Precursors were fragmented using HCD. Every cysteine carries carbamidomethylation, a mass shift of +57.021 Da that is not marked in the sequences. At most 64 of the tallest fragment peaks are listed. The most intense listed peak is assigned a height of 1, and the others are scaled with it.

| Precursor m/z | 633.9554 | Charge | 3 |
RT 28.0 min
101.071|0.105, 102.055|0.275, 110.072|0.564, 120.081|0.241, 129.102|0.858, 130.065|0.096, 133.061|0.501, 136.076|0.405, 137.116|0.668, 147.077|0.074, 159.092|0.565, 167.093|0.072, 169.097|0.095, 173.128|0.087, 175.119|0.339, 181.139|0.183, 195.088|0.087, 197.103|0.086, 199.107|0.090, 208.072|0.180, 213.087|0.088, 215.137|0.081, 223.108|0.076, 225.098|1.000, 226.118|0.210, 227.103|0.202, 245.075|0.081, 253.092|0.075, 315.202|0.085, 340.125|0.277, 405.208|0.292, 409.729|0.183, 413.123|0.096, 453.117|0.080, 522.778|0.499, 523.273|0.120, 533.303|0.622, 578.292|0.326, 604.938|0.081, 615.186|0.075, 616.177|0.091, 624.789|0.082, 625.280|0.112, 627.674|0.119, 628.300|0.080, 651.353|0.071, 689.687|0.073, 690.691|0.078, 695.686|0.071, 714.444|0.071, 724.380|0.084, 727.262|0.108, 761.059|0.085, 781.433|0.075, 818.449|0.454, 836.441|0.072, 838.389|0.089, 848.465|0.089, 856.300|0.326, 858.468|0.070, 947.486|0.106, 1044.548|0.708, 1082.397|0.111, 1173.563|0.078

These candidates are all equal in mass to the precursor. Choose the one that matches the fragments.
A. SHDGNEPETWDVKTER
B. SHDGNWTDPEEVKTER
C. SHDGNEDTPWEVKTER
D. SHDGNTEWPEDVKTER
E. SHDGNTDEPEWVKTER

E fits best.

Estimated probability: 0.99
Fragment assignments:
  102.055 imm. E
  110.072 imm. H
  159.092 imm. W
  175.119 y1
  197.103 a2
  199.107 internal EP-CO
  225.098 b2
  227.103 internal EP
  245.075 internal DE
  253.092 internal HD
  340.125 b3
  405.208 y3
  409.729 y6²⁺
  522.778 y8²⁺
  533.303 y4
  578.292 y9-H2O²⁺
  604.938 y15³⁺
  727.262 b7
  818.449 y6
  838.389 y14²⁺
  856.300 b8
  947.486 y7
  1044.548 y8
  1082.397 b10